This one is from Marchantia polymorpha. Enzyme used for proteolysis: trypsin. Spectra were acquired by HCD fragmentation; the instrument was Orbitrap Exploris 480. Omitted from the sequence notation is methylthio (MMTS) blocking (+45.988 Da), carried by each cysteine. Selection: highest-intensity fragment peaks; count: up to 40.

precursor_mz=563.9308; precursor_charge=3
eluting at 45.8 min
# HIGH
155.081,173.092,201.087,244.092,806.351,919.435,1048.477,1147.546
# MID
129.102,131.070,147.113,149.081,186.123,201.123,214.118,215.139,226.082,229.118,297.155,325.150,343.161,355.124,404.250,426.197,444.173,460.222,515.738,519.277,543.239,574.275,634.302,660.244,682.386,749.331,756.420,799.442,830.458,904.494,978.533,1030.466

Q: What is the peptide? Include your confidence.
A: AEENVVELGDDDKEK (confidence 0.99)

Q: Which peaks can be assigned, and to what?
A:
mz,ion
147.113,y1
404.250,y3
519.277,y4
634.302,y5
749.331,y6
806.351,y7
919.435,y8
460.222,y8++
1048.477,y9
1147.546,y10
574.275,y10++
201.087,b2
444.173,b4
543.239,b5
129.102,y1-H2O
1030.466,y9-H2O
515.738,y9-H2O++
173.092,a2
186.123,NV-CO internal
201.123,VE-CO internal
214.118,NV internal
226.082,EN-H2O internal
229.118,VE internal
244.092,EN internal
325.150,ENV-H2O internal
343.161,ENV internal

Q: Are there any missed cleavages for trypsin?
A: n = 1; after K13.